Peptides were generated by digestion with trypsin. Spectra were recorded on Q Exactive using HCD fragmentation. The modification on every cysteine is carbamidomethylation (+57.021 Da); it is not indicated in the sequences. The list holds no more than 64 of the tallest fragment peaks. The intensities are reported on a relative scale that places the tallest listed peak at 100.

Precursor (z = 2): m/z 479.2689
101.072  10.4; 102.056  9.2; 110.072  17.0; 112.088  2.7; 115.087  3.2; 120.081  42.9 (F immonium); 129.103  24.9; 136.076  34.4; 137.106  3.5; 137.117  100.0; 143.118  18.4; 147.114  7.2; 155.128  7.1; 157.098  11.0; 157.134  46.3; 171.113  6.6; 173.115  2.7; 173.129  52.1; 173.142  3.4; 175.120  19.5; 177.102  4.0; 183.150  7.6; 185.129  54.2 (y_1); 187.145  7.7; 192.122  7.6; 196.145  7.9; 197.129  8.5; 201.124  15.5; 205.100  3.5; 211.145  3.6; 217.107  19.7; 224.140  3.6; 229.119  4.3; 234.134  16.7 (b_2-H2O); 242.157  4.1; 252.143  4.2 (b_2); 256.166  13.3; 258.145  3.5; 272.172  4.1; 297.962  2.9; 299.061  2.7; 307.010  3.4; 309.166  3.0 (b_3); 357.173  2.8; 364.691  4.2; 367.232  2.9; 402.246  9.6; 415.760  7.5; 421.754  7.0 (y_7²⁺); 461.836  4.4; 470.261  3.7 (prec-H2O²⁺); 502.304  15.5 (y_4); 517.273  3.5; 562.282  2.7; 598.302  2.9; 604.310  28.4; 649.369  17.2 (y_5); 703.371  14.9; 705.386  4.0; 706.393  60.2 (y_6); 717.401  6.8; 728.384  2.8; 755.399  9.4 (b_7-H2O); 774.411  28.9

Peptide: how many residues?
8 residues long.

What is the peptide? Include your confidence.
DK[+8.0142]GFGFIR[+10.0083]
Match confidence: 0.99

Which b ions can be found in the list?
b2 and b3.

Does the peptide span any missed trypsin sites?
It has none.